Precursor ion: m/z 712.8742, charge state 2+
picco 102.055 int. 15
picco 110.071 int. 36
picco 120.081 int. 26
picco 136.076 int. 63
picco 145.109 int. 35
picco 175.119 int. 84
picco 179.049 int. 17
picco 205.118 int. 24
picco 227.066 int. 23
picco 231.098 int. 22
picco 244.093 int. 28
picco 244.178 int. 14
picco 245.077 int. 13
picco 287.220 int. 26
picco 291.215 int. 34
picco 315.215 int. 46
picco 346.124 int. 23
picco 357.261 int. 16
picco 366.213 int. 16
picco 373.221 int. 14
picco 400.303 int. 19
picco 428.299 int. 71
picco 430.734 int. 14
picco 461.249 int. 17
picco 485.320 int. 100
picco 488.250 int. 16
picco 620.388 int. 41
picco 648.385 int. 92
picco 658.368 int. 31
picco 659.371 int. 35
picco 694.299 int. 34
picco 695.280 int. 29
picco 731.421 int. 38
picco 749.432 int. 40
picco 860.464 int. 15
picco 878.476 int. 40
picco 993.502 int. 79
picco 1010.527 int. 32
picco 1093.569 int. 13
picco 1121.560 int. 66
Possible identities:
#1 (itraq4)-GILGYTEDQVVS, 0.99
Modified residues: an iTRAQ 4-plex tag on the N-terminus
Monoisotopic mass: 1423.7317 Da
Mass error: +1.5 ppm
Backbone bonds with an ion: 9 of 11
Measured neutral mass: 1423.734 Da
Stretches of unproven order: G1-I2, V11-S12
Peaks accounted for: 102.055 is imm(E) | 136.076 is imm(Y) | 145.109 is tag ion | 205.118 is y2 | 227.066 is ED-H2O internal | 231.098 is TE internal | 244.093 is DQ internal | 245.077 is ED internal | 287.220 is a2 | 315.215 is b2 | 346.124 is TED internal | 400.303 is a3 | 428.299 is b3 | 485.320 is b4 | 620.388 is a5 | 648.385 is b5 | 731.421 is b6-H2O | 749.432 is b6 | 860.464 is b7-H2O | 878.476 is b7 | 993.502 is b8 | 1093.569 is a9 | 1121.560 is b9

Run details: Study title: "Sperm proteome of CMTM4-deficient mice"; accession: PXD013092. The material is from Mus musculus. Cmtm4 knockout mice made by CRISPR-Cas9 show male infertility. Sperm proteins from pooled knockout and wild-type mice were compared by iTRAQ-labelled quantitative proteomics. Peptides were produced with trypsin as the protease. The data come from Q Exactive.